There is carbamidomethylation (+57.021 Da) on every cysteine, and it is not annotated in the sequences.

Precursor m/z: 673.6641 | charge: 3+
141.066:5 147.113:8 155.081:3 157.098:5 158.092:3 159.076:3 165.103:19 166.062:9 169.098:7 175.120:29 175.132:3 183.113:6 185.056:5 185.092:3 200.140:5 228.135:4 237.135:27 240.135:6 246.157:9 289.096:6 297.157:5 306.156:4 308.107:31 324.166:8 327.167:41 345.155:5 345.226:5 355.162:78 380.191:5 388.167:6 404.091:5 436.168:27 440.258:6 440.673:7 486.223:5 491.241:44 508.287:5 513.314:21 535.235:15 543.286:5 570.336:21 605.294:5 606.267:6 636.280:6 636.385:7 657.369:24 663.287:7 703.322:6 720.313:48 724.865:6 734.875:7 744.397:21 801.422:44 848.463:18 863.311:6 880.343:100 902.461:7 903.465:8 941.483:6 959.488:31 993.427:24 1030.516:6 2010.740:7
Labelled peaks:
y1: 175.12
y2: 246.16
y5: 513.31
y6: 570.34
y7: 657.37
y8: 744.40
y9: 801.42
y10: 902.46
y11: 959.49
y12: 1030.52
b2: 308.11
b3: 436.17
b4: 535.24
b6: 703.32
y1-NH3: 158.09
y11-H2O: 941.48
int(PAA): 240.14
int(PAAG): 297.16
int(CQV): 388.17
y10 iso1: 903.47
Putative IDs:
* FCQVPAAGTGAGTGSSGPGLAR, probability 0.99
PTMs: only the fixed ones
Chemical formula: C84H135N27O29S
Calculated monoisotopic mass: 2017.9640 Da
Precursor mass error: +3.2 ppm
Matched intensity: 36%
Backbone bonds with an ion: 14 of 21
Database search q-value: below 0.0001

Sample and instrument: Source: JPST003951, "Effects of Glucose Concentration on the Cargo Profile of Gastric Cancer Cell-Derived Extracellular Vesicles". The analysed material came from Mus musculus. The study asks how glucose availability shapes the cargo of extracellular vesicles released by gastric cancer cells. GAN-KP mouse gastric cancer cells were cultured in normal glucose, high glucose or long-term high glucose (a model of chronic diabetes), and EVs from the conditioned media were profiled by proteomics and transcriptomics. Recorded for this sample: strain: GAN-KP gastric cancer cells; material: extracellular vesicles from conditioned medium. For digestion, trypsin was used. Note that the instrument was Q Exactive.